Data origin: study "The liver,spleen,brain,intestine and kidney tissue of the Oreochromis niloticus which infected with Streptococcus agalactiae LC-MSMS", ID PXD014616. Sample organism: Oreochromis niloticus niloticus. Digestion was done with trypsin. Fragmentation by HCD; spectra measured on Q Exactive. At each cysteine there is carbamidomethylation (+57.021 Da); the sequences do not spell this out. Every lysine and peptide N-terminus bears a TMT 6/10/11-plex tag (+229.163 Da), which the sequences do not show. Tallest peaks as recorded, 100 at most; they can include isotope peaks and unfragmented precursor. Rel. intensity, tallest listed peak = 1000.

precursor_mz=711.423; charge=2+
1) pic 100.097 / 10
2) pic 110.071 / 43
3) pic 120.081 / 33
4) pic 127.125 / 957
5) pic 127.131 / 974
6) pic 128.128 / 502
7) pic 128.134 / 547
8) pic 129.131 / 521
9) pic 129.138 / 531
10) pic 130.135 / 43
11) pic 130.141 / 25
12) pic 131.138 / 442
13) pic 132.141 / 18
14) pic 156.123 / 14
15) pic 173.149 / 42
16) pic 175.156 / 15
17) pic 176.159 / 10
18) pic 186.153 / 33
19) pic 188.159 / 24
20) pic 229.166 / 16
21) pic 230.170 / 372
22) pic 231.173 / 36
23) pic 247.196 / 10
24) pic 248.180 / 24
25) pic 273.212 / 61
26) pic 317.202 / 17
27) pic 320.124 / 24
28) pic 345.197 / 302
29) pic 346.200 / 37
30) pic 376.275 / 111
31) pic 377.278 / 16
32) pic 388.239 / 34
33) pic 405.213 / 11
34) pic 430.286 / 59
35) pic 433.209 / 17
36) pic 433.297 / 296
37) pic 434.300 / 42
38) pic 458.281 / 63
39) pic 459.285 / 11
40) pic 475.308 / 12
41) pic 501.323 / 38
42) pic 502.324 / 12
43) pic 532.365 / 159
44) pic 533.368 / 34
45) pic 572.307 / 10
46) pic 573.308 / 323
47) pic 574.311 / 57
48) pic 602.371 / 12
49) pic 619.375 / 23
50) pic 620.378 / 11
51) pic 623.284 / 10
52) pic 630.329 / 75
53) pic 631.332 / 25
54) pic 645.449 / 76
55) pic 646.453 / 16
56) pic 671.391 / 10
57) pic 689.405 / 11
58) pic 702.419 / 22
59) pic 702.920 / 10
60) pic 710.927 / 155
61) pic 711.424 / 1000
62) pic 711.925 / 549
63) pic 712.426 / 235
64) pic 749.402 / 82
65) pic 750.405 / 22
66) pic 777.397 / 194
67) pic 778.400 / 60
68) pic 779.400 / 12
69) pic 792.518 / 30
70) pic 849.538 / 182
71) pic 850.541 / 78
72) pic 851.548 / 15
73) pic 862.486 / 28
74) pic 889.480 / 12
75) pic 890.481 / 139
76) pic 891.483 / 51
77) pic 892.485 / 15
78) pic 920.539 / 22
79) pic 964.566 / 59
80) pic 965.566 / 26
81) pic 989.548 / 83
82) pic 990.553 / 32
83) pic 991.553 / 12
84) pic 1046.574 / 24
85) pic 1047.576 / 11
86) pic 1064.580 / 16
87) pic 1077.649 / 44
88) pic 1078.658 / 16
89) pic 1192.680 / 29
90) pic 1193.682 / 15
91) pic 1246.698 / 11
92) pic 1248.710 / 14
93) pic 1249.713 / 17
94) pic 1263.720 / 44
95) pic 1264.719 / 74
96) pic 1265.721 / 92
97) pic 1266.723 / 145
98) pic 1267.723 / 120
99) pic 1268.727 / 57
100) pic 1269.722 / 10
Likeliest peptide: DIDGFIVGK (prob. 0.99)
Modifications: only the fixed ones | Elemental formula: C60[13C]8H110N12[15N]2O18 | Monoisotopic mass: 1420.8332 Da | Intensity explained: 88% | Backbone bonds with an ion: 8 of 8 | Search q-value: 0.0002 | Observed mass: 1420.831 Da | Order not shown by the fragments: none
Assignments: {"376.275": "y1 +K", "433.297": "y2 +G", "532.365": "y3 +V", "645.449": "y4 +I", "792.518": "y5 +F", "849.538": "y6 +G", "964.566": "y7 +D", "1077.649": "y8 +I", "345.197": "b1 +D", "458.281": "b2 +I", "573.308": "b3 +D", "630.329": "b4 +G", "777.397": "b5 +F", "890.481": "b6 +I", "989.548": "b7 +V", "1046.574": "b8 +G", "317.202": "a1", "430.286": "a2", "749.402": "a5", "862.486": "a6", "702.419": "prec-H2O++", "711.424": "prec++", "320.124": "int DGF", "433.209": "int IDGF", "120.081": "imm. F", "230.170": "intact tag", "127.125": "reporter ion", "127.131": "reporter ion", "128.128": "reporter ion", "128.134": "reporter ion", "129.131": "reporter ion", "129.138": "reporter ion", "130.135": "reporter ion", "130.141": "reporter ion", "131.138": "reporter ion", "132.141": "reporter ion 13C", "231.173": "intact tag 13C", "346.200": "b1 13C", "377.278": "y1 13C", "434.300": "y2 13C", "459.285": "b2 13C", "533.368": "y3 13C", "574.311": "b3 13C", "631.332": "b4 13C", "646.453": "y4 13C", "702.920": "prec-H2O++ 13C", "711.925": "prec++ 13C", "712.426": "prec++ 13C2", "750.405": "a5 13C", "778.400": "b5 13C", "779.400": "b5 13C2", "850.541": "y6 13C", "851.548": "y6 13C2", "891.483": "b6 13C", "892.485": "b6 13C2", "965.566": "y7 13C", "990.553": "b7 13C", "991.553": "b7 13C2", "1047.576": "b8 13C", "1078.658": "y8 13C"}
Probable second peptide in the scan: SAITSLWGK, 2+, precursor 710.93. Ions: b2 388.239, b3 501.323, b4 602.371, y3 619.375, b5 689.405, y6 920.539